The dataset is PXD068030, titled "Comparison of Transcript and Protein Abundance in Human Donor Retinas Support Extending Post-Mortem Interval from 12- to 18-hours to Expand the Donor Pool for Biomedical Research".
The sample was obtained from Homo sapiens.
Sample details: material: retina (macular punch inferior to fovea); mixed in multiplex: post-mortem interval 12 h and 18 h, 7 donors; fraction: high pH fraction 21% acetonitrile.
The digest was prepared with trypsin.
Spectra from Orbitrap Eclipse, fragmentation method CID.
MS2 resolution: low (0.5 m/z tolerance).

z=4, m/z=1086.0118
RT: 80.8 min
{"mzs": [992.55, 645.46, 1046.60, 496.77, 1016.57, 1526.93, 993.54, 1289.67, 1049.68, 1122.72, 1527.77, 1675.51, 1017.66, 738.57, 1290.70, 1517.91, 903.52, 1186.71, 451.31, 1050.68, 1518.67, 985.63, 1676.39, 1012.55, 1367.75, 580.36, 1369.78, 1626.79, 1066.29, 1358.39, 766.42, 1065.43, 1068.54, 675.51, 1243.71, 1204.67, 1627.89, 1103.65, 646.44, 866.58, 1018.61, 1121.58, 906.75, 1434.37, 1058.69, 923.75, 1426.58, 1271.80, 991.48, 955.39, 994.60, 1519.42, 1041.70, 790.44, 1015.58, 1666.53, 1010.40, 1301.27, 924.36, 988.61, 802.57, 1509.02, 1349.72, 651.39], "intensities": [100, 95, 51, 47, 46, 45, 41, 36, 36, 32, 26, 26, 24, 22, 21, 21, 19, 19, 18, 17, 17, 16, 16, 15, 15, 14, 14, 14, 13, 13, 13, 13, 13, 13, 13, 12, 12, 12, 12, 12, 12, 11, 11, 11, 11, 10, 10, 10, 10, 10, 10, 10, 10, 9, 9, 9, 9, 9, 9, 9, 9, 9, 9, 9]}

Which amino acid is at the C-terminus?
K, that is, lysine.

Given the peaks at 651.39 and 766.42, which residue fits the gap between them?
A difference of 115.03 is observed; it matches aspartate (D), residue mass 115.03.

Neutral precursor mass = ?
Using (m/z − 1.00728) × 4, the mass is 4340.018 Da.

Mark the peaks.
y1	451.31
y2	580.36
y3	651.39
y4	766.42
y6	992.55
y6(2+)	496.77
y7	1121.58
y9	1289.67
y9(2+)	645.46
y11(2+)	738.57
y12(2+)	802.57
y14(2+)	866.58
y18(2+)	1065.43
y20(2+)	1122.72
y22(2+)	1243.71
y24(2+)	1358.39
b4	790.44
b5	903.52
b6	1016.57
b7	1103.65
b8	1204.67
b9	1367.75
b11	1626.79
b15(2+)	1049.68
b23(2+)	1369.78
b26(2+)	1526.93
b29(2+)	1675.51
b26-H2O(2+)	1517.91
a6 or y16(2+)	988.61
y21(2+) or b8-H2O	1186.71
y6+i	993.54
b6+i	1017.66
y9+i	1290.70
b11+i	1627.89

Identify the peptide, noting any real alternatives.
(tmtpro)-QLEDILSTYC(cam)VDNNQGGPGEDGAQGEPAEPEDAEK(tmtpro)
Conf.: very high, 98%